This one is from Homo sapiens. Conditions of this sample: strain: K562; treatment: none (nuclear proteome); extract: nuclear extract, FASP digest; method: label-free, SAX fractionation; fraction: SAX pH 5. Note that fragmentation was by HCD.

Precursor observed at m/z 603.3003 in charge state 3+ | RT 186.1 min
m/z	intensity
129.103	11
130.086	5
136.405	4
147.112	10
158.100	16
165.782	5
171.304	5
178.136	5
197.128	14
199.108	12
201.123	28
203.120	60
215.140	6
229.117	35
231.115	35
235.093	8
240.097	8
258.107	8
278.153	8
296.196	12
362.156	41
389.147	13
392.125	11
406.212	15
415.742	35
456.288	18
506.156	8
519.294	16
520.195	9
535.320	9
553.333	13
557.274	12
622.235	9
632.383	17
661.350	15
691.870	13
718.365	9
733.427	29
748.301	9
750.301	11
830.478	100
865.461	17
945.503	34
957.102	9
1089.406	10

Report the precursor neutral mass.
Neutral mass = 3 × (m/z − 1.00728) = 1806.879 Da.

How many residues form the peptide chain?
Length: 15 residues.

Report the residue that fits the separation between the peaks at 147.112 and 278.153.
The gap equals 131.041 and corresponds to methionine (M), which has a residue mass of 131.040.

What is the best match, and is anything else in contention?
MVMMEQLDPTLLQMK - very strong

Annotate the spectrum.
y7 830.478, a2 203.120, b3 362.156, int. LD 229.117, b2 231.115, y7^2+ 415.742, y8 945.503, y6 733.427, int. LD-CO 201.123, y5 632.383, y4 519.294, y3 406.212, int. TL-H2O 197.128, int. PTLLQ 553.333, int. MEQ 389.147, int. PT 199.108, b6 750.301, y1-H2O 129.103, y1 147.112, b5 622.235, int. EQ-H2O 240.097, int. EQ 258.107, y2 278.153, int. TL 215.140, y1-NH3 130.086